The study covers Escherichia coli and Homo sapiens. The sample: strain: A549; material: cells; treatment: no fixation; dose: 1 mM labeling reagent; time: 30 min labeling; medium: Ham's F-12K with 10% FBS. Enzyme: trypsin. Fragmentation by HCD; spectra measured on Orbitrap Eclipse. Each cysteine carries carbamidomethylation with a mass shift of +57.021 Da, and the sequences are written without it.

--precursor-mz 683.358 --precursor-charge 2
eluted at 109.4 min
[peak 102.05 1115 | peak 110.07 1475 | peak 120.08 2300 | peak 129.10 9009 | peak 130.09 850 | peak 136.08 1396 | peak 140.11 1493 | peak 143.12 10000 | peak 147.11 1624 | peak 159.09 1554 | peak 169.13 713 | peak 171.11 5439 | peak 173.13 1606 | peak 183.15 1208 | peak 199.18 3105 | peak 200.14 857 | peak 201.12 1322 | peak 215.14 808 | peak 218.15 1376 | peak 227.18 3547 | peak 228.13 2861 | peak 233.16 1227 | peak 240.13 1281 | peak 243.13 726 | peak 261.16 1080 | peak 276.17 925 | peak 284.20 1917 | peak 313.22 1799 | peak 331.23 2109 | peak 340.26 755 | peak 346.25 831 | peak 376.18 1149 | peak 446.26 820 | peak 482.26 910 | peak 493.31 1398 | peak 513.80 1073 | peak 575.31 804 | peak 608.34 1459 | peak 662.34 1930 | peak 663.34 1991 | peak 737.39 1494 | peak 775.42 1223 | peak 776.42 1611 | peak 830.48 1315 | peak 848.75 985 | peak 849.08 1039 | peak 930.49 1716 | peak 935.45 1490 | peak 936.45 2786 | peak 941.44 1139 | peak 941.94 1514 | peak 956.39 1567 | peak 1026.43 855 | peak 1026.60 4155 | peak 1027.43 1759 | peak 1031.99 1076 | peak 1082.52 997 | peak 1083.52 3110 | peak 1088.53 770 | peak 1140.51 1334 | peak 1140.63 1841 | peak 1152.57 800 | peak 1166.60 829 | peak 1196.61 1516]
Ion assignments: 147.11 (y1 +K) | 331.23 (y2 +K(prop)) | 446.26 (y3 +D) | 575.31 (y4 +E) | 662.34 (y5 +S) | 775.42 (y6 +L) | 935.45 (y7 +C) | 1082.52 (y8 +F) | 171.11 (b2 +AV) | 284.20 (b3 +L) | 129.10 (y1-18) | 130.09 (y1-17) | 313.22 (y2-18) | 143.12 (a2) | 102.05 (imm(E)) | 120.08 (imm(F))
Possible peptides:
* AVLFCLSEDK(prop)K	0.90
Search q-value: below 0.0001
Protein: Cofilin-1 (CFL1, P23528)
Organism: Homo sapiens
Order taken from the database: A1-V2